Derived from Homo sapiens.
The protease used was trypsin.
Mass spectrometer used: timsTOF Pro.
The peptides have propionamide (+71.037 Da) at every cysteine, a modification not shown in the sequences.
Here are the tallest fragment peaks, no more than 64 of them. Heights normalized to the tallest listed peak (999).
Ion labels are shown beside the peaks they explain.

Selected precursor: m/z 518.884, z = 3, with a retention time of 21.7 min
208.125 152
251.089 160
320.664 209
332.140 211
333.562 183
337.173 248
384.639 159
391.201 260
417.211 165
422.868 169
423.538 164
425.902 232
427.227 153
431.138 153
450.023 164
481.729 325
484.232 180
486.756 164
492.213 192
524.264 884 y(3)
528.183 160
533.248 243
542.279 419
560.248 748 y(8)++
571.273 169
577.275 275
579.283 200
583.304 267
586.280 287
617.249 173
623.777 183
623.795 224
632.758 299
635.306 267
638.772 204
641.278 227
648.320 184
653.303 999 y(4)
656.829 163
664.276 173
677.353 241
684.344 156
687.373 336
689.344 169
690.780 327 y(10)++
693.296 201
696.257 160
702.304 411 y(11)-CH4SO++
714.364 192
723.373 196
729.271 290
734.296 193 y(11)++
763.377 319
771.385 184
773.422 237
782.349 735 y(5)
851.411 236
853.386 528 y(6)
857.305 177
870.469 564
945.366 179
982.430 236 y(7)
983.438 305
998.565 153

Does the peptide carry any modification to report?
Yes, this peptide has oxidation on M4.

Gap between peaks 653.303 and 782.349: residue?
The gap amounts to 129.046; the matching residue is glutamate (E) at residue mass 129.043.

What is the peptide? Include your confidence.
SSNM[Oxidation]HEAEEWYR
Match confidence: confident
Close rivals: -

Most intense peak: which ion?
m/z 653.303 = y(4); the last 4 residues (EWYR), charge 1+.

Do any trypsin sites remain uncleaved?
None present.